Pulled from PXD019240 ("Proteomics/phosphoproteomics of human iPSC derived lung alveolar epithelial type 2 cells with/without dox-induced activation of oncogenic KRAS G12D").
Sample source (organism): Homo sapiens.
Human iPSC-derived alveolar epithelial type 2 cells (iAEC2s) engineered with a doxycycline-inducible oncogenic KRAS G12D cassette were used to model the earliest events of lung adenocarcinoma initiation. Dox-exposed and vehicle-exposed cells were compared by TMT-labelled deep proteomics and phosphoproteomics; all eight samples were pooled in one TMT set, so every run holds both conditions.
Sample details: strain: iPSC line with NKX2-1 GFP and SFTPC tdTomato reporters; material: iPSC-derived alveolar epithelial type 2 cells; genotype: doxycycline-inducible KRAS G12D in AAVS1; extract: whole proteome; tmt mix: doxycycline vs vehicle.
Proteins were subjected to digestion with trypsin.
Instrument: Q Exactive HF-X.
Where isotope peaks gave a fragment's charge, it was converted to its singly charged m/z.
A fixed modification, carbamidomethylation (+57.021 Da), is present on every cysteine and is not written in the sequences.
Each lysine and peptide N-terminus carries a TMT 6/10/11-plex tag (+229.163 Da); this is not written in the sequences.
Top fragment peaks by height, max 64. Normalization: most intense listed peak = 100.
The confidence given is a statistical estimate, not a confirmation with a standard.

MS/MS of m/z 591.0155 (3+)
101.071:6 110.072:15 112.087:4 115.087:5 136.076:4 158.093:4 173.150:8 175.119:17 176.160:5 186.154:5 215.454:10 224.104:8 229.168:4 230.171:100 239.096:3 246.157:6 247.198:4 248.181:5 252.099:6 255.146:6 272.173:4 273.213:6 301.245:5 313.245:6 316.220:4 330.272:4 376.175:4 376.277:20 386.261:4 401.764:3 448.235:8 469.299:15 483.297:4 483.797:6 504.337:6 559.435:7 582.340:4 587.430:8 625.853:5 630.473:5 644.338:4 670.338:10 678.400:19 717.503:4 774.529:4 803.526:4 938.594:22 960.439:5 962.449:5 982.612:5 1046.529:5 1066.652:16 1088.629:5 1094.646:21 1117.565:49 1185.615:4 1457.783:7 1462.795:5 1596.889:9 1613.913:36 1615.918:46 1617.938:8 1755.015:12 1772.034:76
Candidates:
1. KASGYQSSQK	0.85
2. something else	0.15
Mods: only the fixed ones
Elemental formula: C69[13C]12H134N17[15N]3O23
Precursor error: +0.1 ppm
Intensity explained: 25%
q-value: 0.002
Taxon: Homo sapiens
Annotation:
101.071 6 immonium Q
110.072 15 ?
112.087 4 ?
115.087 5 ?
136.076 4 immonium Y
158.093 4 ?
173.150 8 ?
175.119 17 ?
176.160 5 ?
186.154 5 ?
215.454 10 ?
224.104 8 ?
229.168 4 ?
230.171 100 tag ion
239.096 3 ?
246.157 6 ?
247.198 4 ?
248.181 5 ?
252.099 6 ?
255.146 6 ?
272.173 4 ?
273.213 6 ?
301.245 5 ?
313.245 6 ?
316.220 4 ?
330.272 4 ?
376.175 4 ?
376.277 20 y1
386.261 4 ?
401.764 3 b4 2+
448.235 8 ?
469.299 15 ?
483.297 4 b5 2+
483.797 6 ?
504.337 6 y2
559.435 7 a1
582.340 4 ?
587.430 8 b1
625.853 5 ?
630.473 5 a2
644.338 4 ?
670.338 10 ?
678.400 19 y4
717.503 4 a3
774.529 4 ?
803.526 4 ?
938.594 22 ?
960.439 5 ?
962.449 5 ?
982.612 5 ?
1046.529 5 ?
1066.652 16 ?
1088.629 5 ?
1094.646 21 ?
1117.565 49 ?
1185.615 4 ?
1457.783 7 ?
1462.795 5 ?
1596.889 9 ?
1613.913 36 ?
1615.918 46 ?
1617.938 8 ?
1755.015 12 ?
1772.034 76 ?